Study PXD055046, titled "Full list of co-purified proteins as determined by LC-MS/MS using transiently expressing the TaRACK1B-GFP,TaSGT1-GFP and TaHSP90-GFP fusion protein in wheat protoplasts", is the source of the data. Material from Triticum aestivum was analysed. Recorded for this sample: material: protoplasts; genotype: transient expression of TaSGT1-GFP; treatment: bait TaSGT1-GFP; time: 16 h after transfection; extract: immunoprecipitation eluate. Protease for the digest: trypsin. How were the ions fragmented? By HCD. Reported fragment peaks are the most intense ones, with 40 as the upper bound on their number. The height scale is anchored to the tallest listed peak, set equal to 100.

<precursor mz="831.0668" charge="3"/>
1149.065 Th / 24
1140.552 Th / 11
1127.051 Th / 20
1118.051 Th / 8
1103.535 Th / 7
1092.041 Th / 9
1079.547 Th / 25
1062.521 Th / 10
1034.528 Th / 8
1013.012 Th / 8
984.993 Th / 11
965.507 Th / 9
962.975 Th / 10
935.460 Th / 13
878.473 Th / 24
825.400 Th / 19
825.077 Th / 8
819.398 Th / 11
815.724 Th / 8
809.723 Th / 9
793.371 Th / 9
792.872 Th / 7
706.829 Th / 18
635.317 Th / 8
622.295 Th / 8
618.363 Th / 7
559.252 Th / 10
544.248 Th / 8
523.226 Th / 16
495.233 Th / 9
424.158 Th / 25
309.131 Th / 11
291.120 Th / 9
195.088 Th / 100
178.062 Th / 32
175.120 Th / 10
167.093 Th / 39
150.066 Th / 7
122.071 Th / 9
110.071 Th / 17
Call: GHNDVVTAIAAPIDNSPYIVSGSR and a calcium ion in place of two protons (+37.947 Da), position not fixed by the fragments, tentative, 40%
Neutral mass: 2490.179 Da
Assignments: b(2) 195.088, a(2) 167.093, y(10) 1079.547, b(4) 424.158, y(22) 2+ 1149.065, y(8) 878.473, p-NH3 3+ 825.400, b(14) 2+ 706.829, immonium H 110.071, b(5) 523.226, y(18) 2+ 935.460, y(22)-NH3 2+ 1140.552, b(3) 309.131, y(19) 2+ 984.993, y(1) 175.120, y(10)-NH3 1062.521, y(9) 965.507, a(5) 495.233, b(3)-H2O 291.120, y(15) 2+ isotope 793.371, y(21) 2+ 1092.041, y(20) 2+ 1034.528, b(6) 622.295, y(6) 618.363, y(15) 2+ 792.872